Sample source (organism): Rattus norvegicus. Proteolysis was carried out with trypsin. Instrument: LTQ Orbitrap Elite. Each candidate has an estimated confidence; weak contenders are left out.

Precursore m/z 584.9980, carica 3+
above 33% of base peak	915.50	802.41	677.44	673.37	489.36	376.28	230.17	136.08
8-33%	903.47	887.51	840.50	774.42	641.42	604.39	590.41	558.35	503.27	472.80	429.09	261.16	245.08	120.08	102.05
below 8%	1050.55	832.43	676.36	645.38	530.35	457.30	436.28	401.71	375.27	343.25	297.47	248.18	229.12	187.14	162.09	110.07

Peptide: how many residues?
The peptide is 12 residues long.

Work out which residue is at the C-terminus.
Residue: lysine (K).

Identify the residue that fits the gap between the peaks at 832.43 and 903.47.
Spacing 71.04 -> alanine (A), residue mass 71.04.

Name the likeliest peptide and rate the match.
[TMT6plex]-ASDLTDAFVEVK[TMT6plex] [0.99]

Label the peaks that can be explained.
102.05 -> immonium E, 120.08 -> immonium F, 230.17 -> cleaved tag, 376.28 -> y1, 503.27 -> b3, 604.39 -> y3, 832.43 -> b6, 903.47 -> b7, 1050.55 -> b8

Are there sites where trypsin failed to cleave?
It has none.